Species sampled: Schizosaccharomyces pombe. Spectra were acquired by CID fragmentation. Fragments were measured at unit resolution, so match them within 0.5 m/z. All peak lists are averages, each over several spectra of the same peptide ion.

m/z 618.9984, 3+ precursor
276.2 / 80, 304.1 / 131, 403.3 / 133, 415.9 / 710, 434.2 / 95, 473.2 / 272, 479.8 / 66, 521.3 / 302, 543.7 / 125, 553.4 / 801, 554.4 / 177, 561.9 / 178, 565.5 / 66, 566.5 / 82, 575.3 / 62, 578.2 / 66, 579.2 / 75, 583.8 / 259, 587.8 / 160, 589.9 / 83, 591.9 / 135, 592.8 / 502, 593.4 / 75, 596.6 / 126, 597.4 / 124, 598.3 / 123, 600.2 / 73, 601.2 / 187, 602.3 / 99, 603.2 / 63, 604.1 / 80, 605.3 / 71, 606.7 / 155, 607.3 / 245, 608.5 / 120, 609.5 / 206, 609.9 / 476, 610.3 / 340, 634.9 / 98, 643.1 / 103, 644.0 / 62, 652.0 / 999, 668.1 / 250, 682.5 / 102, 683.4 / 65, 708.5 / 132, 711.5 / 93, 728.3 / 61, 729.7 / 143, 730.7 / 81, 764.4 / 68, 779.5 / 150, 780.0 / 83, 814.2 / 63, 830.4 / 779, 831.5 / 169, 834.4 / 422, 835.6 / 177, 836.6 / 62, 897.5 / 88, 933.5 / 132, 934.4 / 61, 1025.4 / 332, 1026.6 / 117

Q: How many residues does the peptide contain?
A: Residue count: 19.

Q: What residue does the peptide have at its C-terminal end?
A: K (lysine).

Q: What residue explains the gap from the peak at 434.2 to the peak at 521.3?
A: The residue matching the gap of 87.1 is serine (S), residue mass 87.0.

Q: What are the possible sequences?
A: LAIVGVESGAQPLVSDDGK
Assignment confidence: very strong
Other possibilities: none

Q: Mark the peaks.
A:
434.2	y4
521.3	y5
830.4	y8
415.9	y8^2
479.8	y9^2
543.7	y11^2
652.0	y13^2
779.5	y16^2
553.4	b6
682.5	b7
897.5	b10
1025.4	b11
561.9	b12^2
668.1	b14^2
711.5	b15^2
609.5	b13-H2O^2
554.4	b6 M+1
831.5	y8 M+1
1026.6	b11 M+1

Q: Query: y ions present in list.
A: y4, y5, y8, y9, y11, y13 and y16.

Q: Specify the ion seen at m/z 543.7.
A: That peak, m/z 543.7, is y11^2: the last 11 residues (GAQPLVSDDGK), charge 2+.

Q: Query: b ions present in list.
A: b6, b7, b10, b11, b12, b14 and b15.

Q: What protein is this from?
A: Probable asparagine synthetase [glutamine-hydrolyzing] (asn1, P78753), residues 51 to 69.